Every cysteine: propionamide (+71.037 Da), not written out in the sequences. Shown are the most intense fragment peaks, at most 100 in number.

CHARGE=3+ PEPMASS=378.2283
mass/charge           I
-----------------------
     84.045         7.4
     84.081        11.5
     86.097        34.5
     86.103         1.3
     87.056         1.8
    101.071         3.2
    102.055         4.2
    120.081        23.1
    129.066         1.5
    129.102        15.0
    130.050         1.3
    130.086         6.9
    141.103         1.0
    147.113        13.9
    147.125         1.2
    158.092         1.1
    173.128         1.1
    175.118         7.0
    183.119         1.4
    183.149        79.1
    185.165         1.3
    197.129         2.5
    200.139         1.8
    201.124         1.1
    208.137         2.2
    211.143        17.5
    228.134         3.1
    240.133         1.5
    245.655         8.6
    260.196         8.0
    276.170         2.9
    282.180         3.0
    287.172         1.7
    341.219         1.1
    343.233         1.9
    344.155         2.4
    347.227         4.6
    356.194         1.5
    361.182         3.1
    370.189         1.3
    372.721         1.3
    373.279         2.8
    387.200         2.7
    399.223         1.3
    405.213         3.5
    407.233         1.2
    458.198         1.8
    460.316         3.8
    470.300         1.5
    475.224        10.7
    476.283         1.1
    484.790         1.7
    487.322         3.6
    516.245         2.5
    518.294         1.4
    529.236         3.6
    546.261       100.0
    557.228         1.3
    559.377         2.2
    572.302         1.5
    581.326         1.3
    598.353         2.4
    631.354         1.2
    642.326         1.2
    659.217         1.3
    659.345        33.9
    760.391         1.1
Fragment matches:
147.113,y1 +K
260.196,y2 +I
373.279,y3 +L
487.322,y4 +N
276.170,b2 +FK
405.213,b3 +E
518.294,b4 +I
760.391,b6 +QN
129.102,y1-H2O
130.086,y1-NH3
470.300,y4-NH3
598.353,y5-NH3
387.200,b3-H2O
341.219,int NLI
356.194,int IQN
84.045,immonium E-H2O
84.081,immonium K-NH3
86.097,immonium L/I
87.056,immonium N
101.071,immonium Q
102.055,immonium E
120.081,immonium F
Possible identities:
1) FKEIQNLIK: 99%
Mass error: -1.9 ppm
Order taken from the database: F1-K2

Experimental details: This sample is of Bos taurus origin. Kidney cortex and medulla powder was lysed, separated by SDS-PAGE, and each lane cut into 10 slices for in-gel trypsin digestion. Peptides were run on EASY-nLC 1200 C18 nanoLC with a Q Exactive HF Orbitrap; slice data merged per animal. Recorded for this sample: strain: German Holstein; material: kidney cortex and medulla; medium: total mixed ration, 15% crude protein. Digest: trypsin. Analysis was carried out on Q Exactive HF.